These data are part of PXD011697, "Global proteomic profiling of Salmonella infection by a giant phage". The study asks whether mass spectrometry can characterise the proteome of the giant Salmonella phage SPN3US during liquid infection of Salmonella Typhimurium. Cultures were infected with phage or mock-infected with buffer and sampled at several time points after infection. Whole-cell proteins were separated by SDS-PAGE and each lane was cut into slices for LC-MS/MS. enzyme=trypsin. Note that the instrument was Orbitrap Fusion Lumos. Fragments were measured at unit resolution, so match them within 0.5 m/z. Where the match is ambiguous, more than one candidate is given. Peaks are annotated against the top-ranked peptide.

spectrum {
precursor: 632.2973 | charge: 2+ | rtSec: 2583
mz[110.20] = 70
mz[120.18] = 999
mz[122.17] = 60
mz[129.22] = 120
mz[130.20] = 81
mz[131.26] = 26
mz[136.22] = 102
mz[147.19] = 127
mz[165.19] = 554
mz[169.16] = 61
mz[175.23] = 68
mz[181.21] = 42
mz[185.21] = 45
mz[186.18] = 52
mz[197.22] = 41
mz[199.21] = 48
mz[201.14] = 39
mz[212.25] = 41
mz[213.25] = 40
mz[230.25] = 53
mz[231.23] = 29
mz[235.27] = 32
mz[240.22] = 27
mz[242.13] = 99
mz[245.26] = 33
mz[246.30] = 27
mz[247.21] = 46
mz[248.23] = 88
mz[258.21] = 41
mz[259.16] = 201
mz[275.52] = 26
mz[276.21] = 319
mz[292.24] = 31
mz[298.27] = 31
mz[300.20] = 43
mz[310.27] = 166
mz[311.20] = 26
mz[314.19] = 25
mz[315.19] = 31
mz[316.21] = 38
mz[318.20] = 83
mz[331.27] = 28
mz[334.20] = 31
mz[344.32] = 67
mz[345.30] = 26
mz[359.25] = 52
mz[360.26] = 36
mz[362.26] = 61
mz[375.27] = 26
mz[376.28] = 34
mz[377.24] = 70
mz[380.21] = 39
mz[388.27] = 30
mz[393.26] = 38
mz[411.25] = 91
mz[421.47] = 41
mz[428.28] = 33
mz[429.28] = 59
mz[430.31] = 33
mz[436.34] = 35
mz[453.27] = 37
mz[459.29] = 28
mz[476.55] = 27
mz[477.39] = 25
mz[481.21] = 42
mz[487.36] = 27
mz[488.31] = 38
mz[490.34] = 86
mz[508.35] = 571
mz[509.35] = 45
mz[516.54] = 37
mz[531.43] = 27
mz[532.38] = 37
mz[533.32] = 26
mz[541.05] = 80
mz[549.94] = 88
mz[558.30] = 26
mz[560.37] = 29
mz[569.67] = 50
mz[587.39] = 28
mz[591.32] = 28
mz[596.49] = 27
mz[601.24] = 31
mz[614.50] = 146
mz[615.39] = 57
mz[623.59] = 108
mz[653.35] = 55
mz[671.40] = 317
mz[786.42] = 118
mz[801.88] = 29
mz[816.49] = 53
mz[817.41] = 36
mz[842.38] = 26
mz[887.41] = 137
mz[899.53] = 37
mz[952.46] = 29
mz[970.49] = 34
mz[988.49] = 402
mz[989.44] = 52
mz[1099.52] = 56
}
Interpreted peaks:
mz,ion
147.19,y1
310.27,y2
411.25,y3
508.35,y4
671.40,y5
786.42,y6
887.41,y7
988.49,y8
276.21,b2
377.24,b3
129.22,y1-H2O
292.24,y2-H2O
393.26,y3-H2O
490.34,y4-H2O
653.35,y5-H2O
970.49,y8-H2O
549.94,y9-H2O^2
258.21,b2-H2O
259.16,b2-NH3
359.25,b3-H2O
248.23,a2
623.59,parent-H2O^2
136.22,imm. Y
509.35,y4 iso1
989.44,y8 iso1
Plausible peptides:
  FQTTDYPTYK	confident
Mods: none | Elemental formula: C59H82N12O19 | Theoretical neutral mass: 1262.5819 Da | Precursor error: -1.5 ppm | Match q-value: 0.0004 | Precursor neutral mass: 1262.580 Da